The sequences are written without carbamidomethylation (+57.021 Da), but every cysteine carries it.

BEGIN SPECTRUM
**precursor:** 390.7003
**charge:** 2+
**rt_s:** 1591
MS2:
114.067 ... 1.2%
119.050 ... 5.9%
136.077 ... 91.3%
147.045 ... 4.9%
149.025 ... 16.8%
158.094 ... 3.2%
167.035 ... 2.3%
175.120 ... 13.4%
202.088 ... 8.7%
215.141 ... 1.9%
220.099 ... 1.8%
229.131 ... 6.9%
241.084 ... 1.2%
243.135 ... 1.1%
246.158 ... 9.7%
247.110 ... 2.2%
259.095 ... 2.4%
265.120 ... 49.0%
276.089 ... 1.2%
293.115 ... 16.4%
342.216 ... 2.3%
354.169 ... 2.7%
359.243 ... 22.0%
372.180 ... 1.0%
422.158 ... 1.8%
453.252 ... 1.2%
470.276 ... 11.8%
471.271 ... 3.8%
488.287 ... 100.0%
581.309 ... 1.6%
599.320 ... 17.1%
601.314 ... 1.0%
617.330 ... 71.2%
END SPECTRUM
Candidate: YEELAR
Confidence in the match: 0.80
Close rivals: YEEIAR, 0.15
Mass alone cannot separate the I and L versions.
Precursor neutral mass: 779.386 Da
Annotation (first sequence): 136.077 imm Y | 158.094 y1-NH3 | 175.120 y1 | 215.141 int. EL-CO | 229.131 y2-NH3 | 241.084 int. EE-H2O | 243.135 int. EL | 246.158 y2 | 259.095 int. EE | 265.120 a2 | 293.115 b2 | 342.216 y3-NH3 | 354.169 int. EEL-H2O | 359.243 y3 | 372.180 int. EEL | 422.158 b3 | 470.276 y4-H2O | 488.287 y4 | 599.320 y5-H2O | 617.330 y5

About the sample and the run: The sample is from Homo sapiens. Digestion was done with trypsin. Acquired with HCD fragmentation.